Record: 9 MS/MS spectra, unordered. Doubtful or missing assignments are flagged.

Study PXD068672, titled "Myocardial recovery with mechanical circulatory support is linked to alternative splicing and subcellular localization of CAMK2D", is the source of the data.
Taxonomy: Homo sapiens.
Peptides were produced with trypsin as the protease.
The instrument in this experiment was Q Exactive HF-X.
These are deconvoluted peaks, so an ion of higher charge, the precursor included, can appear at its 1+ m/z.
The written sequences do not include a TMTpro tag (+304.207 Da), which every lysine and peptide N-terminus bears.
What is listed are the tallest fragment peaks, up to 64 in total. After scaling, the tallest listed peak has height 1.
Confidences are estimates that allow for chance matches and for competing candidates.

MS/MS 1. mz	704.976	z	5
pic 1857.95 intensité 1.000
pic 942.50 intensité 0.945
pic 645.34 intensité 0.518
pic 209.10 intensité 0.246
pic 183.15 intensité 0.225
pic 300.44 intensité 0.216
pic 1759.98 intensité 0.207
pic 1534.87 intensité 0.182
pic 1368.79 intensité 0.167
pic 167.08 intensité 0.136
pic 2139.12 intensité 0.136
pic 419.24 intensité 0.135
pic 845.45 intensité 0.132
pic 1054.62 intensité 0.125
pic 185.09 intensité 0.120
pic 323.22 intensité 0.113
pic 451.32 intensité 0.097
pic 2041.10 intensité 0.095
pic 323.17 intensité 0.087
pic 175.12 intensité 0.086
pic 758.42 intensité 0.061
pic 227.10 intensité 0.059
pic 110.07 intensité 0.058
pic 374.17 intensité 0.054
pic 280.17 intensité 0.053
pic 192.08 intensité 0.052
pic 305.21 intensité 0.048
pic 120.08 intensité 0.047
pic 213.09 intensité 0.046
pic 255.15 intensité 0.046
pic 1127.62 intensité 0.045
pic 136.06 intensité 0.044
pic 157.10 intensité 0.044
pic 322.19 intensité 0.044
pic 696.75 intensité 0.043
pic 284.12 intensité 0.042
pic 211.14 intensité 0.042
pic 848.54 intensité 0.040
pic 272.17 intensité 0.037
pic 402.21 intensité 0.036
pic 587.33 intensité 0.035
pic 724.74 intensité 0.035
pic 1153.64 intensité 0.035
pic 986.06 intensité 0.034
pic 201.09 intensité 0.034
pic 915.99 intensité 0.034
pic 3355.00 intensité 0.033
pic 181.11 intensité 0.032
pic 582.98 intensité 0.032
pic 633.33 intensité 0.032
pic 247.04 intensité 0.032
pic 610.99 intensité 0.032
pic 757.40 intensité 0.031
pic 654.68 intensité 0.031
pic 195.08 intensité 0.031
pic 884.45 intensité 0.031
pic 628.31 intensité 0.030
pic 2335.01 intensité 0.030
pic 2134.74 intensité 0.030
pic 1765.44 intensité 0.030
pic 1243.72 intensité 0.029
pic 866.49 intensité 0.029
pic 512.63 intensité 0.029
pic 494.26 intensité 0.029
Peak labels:
175.12 y(1) +R
272.17 y(2) +P
419.24 y(3) +F
645.34 y(5) +PE
323.17 y(5) 2+
758.42 y(6) +L
845.45 y(7) +S
942.50 y(8) +P
1054.62 b(7)
1368.79 b(10) +ASR
1857.95 b(14)
2139.12 b(17) +PLA
255.15 y(2)-NH3
402.21 y(3)-NH3
628.31 y(5)-NH3
1534.87 b(12)-H3PO4
1759.98 b(14)-H3PO4
157.10 int(PS-CO)
167.08 int(PS-H2O)
183.15 int(PL-CO)
185.09 int(PS)
201.09 int(AE)
211.14 int(PL)
227.10 int(PE)
374.17 int(PEF)
110.07 immonium H
120.08 immonium F
305.21 intact tag
Putative peptide: AHLESLVASRPS(+79.97)PQPLAETPIPSLPEFPR
Reliability: more likely than not
Alternative assignments: AHLESLVASRPSPQPLAET(+79.97)PIPSLPEFPR, less likely

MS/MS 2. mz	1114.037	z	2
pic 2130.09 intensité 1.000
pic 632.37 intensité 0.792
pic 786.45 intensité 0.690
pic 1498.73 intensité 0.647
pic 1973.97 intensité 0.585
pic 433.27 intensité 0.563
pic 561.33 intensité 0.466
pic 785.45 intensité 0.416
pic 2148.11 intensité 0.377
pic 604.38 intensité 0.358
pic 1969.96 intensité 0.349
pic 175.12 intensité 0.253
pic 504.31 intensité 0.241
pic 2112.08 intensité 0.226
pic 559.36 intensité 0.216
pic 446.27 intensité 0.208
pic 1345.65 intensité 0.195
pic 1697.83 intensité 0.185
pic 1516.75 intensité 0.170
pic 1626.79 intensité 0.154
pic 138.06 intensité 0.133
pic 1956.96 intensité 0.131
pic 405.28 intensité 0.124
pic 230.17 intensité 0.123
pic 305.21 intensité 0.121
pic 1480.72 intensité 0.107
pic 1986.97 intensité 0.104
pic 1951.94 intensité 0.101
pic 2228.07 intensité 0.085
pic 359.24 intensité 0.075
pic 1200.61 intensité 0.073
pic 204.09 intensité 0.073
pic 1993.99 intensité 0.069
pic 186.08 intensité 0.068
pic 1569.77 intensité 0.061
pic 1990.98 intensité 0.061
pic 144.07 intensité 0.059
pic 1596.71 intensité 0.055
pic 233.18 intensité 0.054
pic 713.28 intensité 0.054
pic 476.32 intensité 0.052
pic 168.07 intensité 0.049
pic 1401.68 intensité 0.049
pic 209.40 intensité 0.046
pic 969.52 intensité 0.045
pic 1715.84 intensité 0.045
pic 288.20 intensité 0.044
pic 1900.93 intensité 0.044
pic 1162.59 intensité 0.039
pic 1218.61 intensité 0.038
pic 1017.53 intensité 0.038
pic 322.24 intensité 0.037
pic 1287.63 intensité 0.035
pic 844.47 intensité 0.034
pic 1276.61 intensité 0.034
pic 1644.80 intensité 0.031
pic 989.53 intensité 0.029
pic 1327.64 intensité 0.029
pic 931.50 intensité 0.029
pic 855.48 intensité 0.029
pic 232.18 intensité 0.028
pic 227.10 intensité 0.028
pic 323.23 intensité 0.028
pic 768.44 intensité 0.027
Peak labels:
175.12 y(1) +R
288.20 y(2) +L
359.24 y(3) +A
446.27 y(4) +S
559.36 y(5) +L
785.45 y(7) +PE
433.27 b(1) +Q
504.31 b(2) +A
561.33 b(3) +G
632.37 b(4) +A
1017.53 b(9)
1218.61 b(12) +GSG
405.28 a(1)
476.32 a(2)
604.38 a(4)
227.10 int(PE)
305.21 intact tag
Putative peptide: QAGAPGGSSGSGGS(+79.97)PELSALR
Reliability: highly likely

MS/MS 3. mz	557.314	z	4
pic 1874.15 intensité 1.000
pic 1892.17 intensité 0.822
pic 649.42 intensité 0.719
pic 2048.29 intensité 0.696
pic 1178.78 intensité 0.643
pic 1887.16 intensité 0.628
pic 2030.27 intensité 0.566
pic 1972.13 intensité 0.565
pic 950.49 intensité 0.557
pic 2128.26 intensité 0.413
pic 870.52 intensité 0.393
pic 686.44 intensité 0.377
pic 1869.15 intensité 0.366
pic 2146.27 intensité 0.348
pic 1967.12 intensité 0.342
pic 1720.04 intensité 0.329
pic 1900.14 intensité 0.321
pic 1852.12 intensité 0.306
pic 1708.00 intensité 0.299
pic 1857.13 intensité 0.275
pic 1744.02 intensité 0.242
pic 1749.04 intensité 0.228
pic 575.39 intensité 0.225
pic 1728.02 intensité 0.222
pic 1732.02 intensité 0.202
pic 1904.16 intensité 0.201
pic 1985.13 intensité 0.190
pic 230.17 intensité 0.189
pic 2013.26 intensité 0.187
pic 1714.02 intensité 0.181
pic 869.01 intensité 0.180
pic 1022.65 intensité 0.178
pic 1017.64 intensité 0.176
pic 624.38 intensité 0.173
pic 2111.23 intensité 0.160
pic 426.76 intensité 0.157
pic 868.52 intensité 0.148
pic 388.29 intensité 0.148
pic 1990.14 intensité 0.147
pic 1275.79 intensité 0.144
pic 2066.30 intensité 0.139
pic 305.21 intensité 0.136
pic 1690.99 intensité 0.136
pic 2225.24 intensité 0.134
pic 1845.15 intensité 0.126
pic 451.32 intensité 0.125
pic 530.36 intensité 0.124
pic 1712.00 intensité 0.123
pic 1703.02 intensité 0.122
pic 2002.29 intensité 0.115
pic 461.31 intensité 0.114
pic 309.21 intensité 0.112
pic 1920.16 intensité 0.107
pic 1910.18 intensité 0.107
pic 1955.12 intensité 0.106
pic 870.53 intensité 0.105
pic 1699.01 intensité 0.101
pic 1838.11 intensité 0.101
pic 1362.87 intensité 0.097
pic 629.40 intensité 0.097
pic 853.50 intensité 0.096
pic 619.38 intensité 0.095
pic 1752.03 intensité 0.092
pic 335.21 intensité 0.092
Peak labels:
451.32 y(1) +K
649.42 y(3) +PT
1178.78 y(5) +PK
309.21 b(2) 2+ +RR
686.44 b(3)-H3PO4
950.49 b(5)-H3PO4
305.21 intact tag
Putative peptide: RRS(+79.97)PS(+79.97)PKPTK
Reliability: almost certain

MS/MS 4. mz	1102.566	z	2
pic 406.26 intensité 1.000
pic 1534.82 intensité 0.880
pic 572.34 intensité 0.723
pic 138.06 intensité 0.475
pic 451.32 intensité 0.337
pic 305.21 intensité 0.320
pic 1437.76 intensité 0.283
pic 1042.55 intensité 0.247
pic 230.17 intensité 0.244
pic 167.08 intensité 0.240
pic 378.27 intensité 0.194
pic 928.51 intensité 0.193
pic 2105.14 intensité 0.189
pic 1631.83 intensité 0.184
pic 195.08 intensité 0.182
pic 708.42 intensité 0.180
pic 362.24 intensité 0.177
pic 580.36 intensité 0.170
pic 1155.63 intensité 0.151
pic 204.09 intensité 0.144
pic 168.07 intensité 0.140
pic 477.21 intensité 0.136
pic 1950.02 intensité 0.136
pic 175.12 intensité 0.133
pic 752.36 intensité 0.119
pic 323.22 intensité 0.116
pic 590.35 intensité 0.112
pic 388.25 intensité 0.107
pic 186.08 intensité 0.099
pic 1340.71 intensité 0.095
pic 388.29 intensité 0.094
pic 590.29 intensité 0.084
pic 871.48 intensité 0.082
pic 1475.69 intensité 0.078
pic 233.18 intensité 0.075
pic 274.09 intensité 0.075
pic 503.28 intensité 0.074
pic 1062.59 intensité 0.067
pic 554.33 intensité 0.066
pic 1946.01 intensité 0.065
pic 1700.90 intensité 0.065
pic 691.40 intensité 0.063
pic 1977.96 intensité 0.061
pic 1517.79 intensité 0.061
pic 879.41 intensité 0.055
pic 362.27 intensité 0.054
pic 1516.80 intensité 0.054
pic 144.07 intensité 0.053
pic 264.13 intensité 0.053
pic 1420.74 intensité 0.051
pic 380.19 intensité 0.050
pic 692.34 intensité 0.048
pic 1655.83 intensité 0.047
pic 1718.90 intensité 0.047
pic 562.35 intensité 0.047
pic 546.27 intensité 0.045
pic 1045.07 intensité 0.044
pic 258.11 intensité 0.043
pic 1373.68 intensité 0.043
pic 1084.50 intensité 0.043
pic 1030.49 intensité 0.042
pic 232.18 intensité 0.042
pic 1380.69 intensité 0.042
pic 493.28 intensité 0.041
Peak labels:
451.32 y(1) +K
580.36 y(2) +E
708.42 y(3) +Q
871.48 y(4) +Y
928.51 y(5) +G
1042.55 y(6) +N
1155.63 y(7) +L
1340.71 y(9) +GQ
1437.76 y(10) +P
1534.82 y(11) +P
406.26 b(1) +T
562.35 y(2)-H2O
691.40 y(3)-NH3
1420.74 y(10)-NH3
1516.80 y(11)-H2O
1517.79 y(11)-NH3
1700.90 y(13)-H3PO4
572.34 b(3)-H3PO4
1655.83 b(13)-H3PO4
378.27 a(1)
258.11 int(QE)
380.19 int(PPGQ)
493.28 int(PPGQL)
305.21 intact tag
Putative peptide: TPS(+79.97)PPGQLNGYQEK
Reliability: highly likely

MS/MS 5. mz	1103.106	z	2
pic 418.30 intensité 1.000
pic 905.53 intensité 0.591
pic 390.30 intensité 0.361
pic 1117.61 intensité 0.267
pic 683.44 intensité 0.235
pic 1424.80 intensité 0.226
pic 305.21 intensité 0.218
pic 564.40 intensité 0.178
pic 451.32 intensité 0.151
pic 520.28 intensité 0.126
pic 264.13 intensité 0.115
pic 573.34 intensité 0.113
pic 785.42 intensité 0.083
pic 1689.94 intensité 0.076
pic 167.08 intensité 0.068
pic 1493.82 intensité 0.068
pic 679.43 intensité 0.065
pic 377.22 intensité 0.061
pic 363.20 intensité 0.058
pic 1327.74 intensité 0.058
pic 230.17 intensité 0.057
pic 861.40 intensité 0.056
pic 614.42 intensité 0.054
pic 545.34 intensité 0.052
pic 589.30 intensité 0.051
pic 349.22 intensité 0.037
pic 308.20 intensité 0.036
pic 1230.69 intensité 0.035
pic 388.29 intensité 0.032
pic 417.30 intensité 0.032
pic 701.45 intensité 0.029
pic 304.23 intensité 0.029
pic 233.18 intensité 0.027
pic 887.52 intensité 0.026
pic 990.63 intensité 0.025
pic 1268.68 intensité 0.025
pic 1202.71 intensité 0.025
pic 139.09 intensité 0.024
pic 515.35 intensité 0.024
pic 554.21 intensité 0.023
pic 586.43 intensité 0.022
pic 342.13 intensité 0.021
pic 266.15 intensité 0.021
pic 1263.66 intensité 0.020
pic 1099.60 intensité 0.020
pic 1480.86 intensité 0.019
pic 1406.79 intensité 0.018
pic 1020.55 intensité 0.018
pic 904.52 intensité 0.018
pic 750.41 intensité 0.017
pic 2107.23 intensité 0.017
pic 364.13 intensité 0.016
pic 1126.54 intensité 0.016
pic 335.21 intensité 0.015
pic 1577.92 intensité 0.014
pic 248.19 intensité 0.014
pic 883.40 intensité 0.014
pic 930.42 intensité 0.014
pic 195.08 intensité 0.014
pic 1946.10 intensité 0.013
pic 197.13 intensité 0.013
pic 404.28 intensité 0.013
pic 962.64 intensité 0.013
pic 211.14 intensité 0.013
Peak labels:
451.32 y(1) +K
564.40 y(2) +L
679.43 y(3) +D
905.53 y(5) +PE
1020.55 y(6) +D
1117.61 y(7) +P
1230.69 y(8) +L
1327.74 y(9) +P
1424.80 y(10) +P
418.30 b(1) +I
515.35 b(2) +P
614.42 b(3) +V
887.52 y(5)-H2O
1099.60 y(7)-H2O
1406.79 y(10)-H2O
1493.82 y(11)-H3PO4
1689.94 y(13)-H3PO4
683.44 b(4)-H3PO4
990.63 b(7)-H3PO4
1202.71 b(9)-H3PO4
390.30 a(1)
586.43 a(3)
197.13 int(PV)
211.14 int(PL)
308.20 int(PPL)
342.13 int(DPE)
364.13 int(PVS(+79.97))
520.28 int(PPLPD)
554.21 int(PDPED)
305.21 intact tag
Putative peptide: IPVS(+79.97)PPLPDPEDLK
Reliability: almost certain

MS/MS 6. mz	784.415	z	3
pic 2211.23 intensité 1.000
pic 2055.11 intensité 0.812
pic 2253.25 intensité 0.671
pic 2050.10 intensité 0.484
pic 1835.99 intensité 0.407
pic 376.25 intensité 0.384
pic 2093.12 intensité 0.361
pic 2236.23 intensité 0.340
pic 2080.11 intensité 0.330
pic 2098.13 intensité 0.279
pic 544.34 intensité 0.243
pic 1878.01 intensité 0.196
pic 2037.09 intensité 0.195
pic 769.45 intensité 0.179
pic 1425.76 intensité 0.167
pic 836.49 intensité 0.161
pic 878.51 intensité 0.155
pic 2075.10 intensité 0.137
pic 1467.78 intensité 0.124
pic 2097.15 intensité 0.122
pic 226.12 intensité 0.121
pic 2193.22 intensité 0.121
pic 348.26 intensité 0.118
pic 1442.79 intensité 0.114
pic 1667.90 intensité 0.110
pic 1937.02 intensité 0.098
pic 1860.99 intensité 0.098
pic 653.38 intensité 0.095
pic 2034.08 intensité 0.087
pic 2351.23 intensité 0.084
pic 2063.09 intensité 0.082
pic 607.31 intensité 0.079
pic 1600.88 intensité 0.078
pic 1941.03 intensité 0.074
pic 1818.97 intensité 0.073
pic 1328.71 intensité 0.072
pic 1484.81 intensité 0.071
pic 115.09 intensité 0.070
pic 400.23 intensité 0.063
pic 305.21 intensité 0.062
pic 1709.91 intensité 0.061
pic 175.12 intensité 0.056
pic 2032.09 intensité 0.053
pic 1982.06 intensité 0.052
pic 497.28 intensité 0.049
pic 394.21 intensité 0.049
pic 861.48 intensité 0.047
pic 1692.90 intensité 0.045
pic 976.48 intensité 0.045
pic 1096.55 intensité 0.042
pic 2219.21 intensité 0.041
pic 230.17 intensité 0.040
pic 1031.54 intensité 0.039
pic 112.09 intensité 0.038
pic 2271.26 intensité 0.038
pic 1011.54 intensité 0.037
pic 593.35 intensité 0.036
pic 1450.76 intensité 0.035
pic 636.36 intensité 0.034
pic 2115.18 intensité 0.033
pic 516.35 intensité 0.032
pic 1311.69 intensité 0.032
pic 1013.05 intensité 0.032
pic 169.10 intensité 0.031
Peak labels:
175.12 y(1) +R
400.23 y(3) +PQ
653.38 y(5) +PR
976.48 y(7) +RS(+79.97)
376.25 b(1) +A
544.34 b(3) +PA
769.45 b(5) +PQ
636.36 y(5)-NH3
878.51 y(7)-H3PO4
1484.81 y(13)-H3PO4
1709.91 y(15)-H3PO4
1878.01 y(17)-H3PO4
1600.88 b(13)-H3PO4
348.26 a(1)
516.35 a(3)
2351.23 p
112.09 immonium R-NH3
305.21 intact tag
Putative peptide: APAPQPPSLPDRS(+79.97)PRPQR
Reliability: highly likely

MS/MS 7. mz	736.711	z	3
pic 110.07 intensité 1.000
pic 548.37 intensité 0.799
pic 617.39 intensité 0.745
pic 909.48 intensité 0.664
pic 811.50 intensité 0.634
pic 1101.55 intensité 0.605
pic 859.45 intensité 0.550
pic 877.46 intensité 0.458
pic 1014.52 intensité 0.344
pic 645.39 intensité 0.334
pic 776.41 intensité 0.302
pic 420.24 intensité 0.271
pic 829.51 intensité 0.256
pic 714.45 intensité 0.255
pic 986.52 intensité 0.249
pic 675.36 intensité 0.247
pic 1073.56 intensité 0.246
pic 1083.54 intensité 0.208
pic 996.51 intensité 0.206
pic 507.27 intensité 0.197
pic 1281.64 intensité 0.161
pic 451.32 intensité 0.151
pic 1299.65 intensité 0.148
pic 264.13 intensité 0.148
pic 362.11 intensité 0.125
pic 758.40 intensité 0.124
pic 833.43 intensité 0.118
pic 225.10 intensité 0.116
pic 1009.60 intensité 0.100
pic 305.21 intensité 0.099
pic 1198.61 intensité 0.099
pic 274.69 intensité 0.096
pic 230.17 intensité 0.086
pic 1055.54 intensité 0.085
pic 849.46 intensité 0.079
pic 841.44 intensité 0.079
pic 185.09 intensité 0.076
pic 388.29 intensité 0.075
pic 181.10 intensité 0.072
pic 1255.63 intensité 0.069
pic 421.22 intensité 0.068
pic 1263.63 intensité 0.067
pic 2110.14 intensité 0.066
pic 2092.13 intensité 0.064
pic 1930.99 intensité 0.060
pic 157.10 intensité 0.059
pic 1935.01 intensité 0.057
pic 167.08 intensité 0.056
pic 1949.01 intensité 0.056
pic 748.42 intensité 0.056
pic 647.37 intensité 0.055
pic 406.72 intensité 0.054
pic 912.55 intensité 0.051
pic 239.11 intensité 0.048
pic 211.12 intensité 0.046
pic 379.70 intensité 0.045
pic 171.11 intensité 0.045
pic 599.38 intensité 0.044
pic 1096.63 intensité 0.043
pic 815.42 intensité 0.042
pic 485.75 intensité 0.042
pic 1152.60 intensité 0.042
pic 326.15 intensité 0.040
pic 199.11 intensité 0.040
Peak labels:
451.32 y(1) +K
548.37 y(2) +P
274.69 y(2) 2+
406.72 y(4) 2+ +PS(+79.97)
909.48 y(5) +P
420.24 b(1) +D
507.27 b(2) +S
675.36 b(4) +PA
776.41 b(5) +T
877.46 b(6) +T
1014.52 b(7) +H
1101.55 b(8) +S
1198.61 b(9) +P
1299.65 b(10) +T
617.39 y(3)-H3PO4
714.45 y(4)-H3PO4
811.50 y(5)-H3PO4
912.55 y(6)-H3PO4
1009.60 y(7)-H3PO4
1096.63 y(8)-H3PO4
758.40 b(5)-H2O
859.45 b(6)-H2O
996.51 b(7)-H2O
1083.54 b(8)-H2O
1281.64 b(10)-H2O
647.37 a(4)
748.42 a(5)
849.46 a(6)
986.52 a(7)
1073.56 a(8)
157.10 int(SP-CO)
167.08 int(SP-H2O)
171.11 int(PT-CO)
181.10 int(PT-H2O)
185.09 int(SP)
199.11 int(PT)
211.12 int(TH-CO)
225.10 int(HS)
239.11 int(TH)
326.15 int(THS)
362.11 int(PPS(+79.97))
110.07 immonium H
305.21 intact tag
Putative peptide: DSPATTHSPTPPS(+79.97)PK
Reliability: almost certain

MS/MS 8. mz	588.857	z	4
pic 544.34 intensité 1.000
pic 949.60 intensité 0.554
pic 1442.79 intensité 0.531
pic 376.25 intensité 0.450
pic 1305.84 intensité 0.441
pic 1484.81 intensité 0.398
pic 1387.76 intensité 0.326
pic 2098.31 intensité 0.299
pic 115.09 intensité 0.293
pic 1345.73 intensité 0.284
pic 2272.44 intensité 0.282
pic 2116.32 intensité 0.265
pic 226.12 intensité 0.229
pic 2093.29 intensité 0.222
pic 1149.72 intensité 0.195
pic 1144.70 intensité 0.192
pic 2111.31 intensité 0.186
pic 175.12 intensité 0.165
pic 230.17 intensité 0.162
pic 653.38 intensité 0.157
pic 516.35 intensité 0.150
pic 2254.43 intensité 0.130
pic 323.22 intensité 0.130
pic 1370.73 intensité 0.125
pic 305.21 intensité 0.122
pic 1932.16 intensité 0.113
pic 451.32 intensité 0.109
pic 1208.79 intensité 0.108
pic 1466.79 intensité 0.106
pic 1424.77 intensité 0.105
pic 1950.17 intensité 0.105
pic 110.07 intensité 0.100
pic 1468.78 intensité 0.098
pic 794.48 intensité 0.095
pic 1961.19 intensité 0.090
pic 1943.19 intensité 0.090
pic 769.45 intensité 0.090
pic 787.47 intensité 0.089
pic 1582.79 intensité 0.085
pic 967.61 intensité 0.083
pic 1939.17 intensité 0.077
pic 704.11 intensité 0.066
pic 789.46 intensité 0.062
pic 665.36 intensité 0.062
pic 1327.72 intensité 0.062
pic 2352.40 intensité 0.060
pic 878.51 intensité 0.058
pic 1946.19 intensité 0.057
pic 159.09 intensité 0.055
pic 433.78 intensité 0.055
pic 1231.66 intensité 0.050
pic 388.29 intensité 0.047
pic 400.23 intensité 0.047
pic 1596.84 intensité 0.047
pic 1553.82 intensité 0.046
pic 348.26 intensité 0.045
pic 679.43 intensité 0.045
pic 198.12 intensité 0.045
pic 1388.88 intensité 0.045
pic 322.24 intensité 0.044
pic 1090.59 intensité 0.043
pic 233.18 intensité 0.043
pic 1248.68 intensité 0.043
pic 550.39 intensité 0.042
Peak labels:
451.32 y(1) +K
550.39 y(2) +V
679.43 y(3) +E
1208.79 y(5) +PK
1305.84 y(6) +P
433.78 b(2) 2+ +KE
1388.88 y(7)-H3PO4
949.60 b(3)-H3PO4
2352.40 p
305.21 intact tag
Putative peptide: KET(+79.97)PPKEVK
Reliability: highly likely

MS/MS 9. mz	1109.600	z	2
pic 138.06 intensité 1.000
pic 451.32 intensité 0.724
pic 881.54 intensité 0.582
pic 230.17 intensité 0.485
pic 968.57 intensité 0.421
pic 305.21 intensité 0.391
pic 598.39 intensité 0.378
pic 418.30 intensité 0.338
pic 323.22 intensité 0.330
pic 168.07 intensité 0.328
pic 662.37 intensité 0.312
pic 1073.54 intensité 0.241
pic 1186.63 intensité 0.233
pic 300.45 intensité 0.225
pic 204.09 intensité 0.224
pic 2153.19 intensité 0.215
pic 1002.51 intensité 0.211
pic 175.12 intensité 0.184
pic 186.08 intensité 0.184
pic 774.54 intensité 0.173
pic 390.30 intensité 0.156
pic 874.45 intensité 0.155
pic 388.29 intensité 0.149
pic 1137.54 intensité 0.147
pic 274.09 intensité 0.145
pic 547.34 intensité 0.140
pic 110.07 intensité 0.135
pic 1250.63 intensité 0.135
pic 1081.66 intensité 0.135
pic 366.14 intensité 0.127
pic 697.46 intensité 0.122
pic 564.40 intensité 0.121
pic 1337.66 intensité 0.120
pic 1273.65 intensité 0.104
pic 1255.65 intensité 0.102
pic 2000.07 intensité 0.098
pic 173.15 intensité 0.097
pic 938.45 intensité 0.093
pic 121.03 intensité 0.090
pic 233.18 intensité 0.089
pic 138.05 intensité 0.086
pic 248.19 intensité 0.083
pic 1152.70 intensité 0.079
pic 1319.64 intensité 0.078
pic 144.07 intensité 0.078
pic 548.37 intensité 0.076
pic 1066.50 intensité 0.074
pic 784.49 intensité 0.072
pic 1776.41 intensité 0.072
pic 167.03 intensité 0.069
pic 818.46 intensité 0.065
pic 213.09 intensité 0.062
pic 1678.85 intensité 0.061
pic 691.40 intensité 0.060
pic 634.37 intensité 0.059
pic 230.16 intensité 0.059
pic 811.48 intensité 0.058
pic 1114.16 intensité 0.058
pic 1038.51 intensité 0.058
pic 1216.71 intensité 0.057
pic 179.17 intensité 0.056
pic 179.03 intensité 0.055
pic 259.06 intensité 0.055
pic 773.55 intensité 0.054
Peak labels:
451.32 y(1) +K
598.39 y(2) +F
697.46 y(3) +V
784.49 y(4) +S
881.54 y(5) +P
968.57 y(6) +S
1081.66 y(7) +L
1152.70 y(8) +A
418.30 b(1) +L
547.34 b(2) +E
662.37 b(3) +D
938.45 b(5) +M(+15.99)E
1066.50 b(6) +Q
1137.54 b(7) +A
1250.63 b(8) +L
1337.66 b(9) +S
874.45 b(5)-CH4SO
1002.51 b(6)-CH4SO
1073.54 b(7)-CH4SO
1186.63 b(8)-CH4SO
1273.65 b(9)-CH4SO
1319.64 b(9)-H2O
390.30 a(1)
634.37 a(3)
1038.51 a(6)
305.21 intact tag
Putative peptide: LEDM(+15.99)EQALSPSVFK
Reliability: almost certain